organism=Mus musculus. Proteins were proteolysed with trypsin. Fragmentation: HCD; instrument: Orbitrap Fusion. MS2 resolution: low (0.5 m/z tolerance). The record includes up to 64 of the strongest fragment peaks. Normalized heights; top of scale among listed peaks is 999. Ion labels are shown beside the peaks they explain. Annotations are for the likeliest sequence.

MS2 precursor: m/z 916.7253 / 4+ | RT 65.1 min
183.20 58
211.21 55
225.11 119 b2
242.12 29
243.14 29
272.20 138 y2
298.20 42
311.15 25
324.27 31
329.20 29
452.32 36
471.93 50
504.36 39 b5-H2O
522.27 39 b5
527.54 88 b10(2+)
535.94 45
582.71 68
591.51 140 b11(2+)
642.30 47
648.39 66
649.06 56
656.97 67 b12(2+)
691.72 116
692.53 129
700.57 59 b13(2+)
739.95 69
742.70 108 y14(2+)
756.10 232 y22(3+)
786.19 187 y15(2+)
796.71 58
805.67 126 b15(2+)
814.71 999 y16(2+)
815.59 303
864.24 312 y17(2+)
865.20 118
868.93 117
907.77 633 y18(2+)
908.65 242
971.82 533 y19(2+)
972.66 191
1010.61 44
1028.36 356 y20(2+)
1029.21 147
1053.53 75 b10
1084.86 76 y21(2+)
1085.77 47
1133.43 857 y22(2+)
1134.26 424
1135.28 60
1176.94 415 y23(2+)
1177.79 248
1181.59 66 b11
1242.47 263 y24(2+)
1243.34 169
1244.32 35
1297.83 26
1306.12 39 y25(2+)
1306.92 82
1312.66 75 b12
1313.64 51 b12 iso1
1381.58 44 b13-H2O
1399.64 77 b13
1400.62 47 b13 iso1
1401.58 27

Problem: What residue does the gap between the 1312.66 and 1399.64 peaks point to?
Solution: With a residue mass of 87.03, serine (S) matches the gap of 86.98.

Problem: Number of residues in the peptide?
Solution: The peptide is 35 residues long.

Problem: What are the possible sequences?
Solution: SHPSLSTTNQQMSPIIQSVGSTSSSPALLGIREPR
Confidence: firm, 99%

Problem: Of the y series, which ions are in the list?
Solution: y2, y14, y15, y16, y17, y18, y19, y20, y21, y22, y23, y24 and y25.

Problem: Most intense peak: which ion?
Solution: m/z 814.71 is identified as y16(2+), representing the last 16 residues (GSTSSSPALLGIREPR), charge 2+.

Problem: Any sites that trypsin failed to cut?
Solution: The peptide has 1, after R32.